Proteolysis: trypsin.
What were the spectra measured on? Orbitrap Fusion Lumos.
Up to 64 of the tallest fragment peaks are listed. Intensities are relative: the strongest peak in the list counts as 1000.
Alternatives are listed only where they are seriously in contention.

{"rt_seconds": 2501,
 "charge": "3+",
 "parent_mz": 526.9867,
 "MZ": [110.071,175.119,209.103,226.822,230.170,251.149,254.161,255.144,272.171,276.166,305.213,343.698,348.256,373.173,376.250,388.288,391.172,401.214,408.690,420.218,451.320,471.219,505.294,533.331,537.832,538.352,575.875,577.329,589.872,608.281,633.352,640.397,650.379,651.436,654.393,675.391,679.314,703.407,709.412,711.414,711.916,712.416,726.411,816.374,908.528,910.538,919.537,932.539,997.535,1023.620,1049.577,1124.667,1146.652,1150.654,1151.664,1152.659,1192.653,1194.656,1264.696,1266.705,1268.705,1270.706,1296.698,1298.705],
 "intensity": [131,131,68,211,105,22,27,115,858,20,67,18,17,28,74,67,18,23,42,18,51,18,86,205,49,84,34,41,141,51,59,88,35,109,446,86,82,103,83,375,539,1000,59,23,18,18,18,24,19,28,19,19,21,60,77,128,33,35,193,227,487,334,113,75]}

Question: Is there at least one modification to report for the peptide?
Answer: Yes, it carries a TMTpro tag on the N-terminus and a TMTpro tag on K4.

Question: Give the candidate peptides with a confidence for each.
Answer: {"(+304.21)-AEQK(+304.21)LEPR": 0.99}

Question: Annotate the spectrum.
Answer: y1 = 175.119 | y2 = 272.171 | y3 = 401.214 | y6++ = 537.832 | b1 = 376.250 | b2 = 505.294 | b3 = 633.352 | b4++ = 533.331 | b5++ = 589.872 | b6++ = 654.393 | y2-H2O = 254.161 | y2-NH3 = 255.144 | a1 = 348.256 | whole tag = 305.213